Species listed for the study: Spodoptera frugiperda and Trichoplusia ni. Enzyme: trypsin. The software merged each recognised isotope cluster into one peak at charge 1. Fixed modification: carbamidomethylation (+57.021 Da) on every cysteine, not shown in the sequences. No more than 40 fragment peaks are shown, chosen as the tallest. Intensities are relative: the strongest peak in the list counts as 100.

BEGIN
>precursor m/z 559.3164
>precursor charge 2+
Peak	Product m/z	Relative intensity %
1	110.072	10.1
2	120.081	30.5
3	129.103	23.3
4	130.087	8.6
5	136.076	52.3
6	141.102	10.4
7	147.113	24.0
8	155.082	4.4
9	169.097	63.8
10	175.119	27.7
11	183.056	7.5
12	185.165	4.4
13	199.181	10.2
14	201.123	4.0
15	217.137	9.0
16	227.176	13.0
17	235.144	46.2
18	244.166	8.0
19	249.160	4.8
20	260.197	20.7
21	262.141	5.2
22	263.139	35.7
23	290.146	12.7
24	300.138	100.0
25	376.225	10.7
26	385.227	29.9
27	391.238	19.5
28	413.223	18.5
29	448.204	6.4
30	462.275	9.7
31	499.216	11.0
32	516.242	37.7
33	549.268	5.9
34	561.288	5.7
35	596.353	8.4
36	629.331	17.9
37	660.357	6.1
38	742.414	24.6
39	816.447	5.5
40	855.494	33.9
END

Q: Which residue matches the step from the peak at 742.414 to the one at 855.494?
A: Spacing 113.080 -> leucine or isoleucine (L/I), residue mass 113.084.

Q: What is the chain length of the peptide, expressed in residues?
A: 9 residues in total.

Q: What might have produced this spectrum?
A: YVILIPEDR, 99%

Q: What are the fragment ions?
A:
136.08	immonium Y
235.14	a2
516.24	y4
263.14	b2
855.49	y7
175.12	y1
742.41	y6
629.33	y5
290.15	y2
499.22	y4-NH3
376.23	b3

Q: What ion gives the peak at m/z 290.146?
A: The peak at m/z 290.146 is y2: the last 2 residues (DR), charge 1+.